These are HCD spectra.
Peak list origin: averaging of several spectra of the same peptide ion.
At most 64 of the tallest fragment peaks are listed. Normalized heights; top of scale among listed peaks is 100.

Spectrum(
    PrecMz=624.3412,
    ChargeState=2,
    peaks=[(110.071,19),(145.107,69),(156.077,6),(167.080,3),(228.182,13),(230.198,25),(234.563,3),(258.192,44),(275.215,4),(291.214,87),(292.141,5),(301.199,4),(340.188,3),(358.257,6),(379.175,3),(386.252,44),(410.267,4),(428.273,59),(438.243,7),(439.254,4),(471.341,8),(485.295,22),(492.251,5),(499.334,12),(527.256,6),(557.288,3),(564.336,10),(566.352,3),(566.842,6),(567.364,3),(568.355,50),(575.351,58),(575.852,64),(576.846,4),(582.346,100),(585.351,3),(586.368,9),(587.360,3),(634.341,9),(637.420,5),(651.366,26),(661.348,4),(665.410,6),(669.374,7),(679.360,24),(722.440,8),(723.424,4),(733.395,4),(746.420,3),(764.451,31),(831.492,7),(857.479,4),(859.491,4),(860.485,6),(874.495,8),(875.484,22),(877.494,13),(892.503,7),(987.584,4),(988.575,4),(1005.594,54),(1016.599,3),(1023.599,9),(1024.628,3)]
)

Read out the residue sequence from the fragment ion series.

Charge 2+ and m/z 624.3412 put the neutral mass of the precursor at 1246.668 Da.

y ladder (C-terminus first), start = water + proton (19.018):
y1 291.214: +272.196 = K(+144.10)
y2 428.273: +137.059 = H
y3 485.295: +57.022 = G
y4 582.346: +97.051 = P
Interval from the last y ion to the full peptide (MH+): 665.33 = unidentified residues

b series, N-terminal residue first, counted from a proton (1.007):
b1 258.192: +257.185 = L/I with the terminal +144.10
b2 386.252: +128.060 = Q
b3 499.334: +113.082 = L/I

b 499.334 plus y 582.346 differs from the neutral mass plus two protons by 167.00 = S(+79.97)

The matched peptide reads [+144.1021]-LQLS[+79.9663]PGHK[+144.1021] and has a calculated mass of 1246.668 Da. Telling L from I takes more than these masses.

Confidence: 99%
Assigned peaks: imm H (110.07); whole tag (145.11); a1 (230.20); b1 (258.19); y1 (291.21); PGH internal (292.14); a2 (358.26); b2 (386.25); y2-H2O (410.27); y2 (428.27); a3 (471.34); y3 (485.30); b3 (499.33); y4-H2O (564.34); b4-H3PO4 (568.36); prec-H3PO4(2+) (575.35); prec-H3PO4(2+) M+1 (575.85); y4 (582.35); y5-H3PO4 (651.37); b5-H3PO4 (665.41); y6-H3PO4 (764.45); b7-H3PO4 (859.49); y7-H3PO4 (892.50)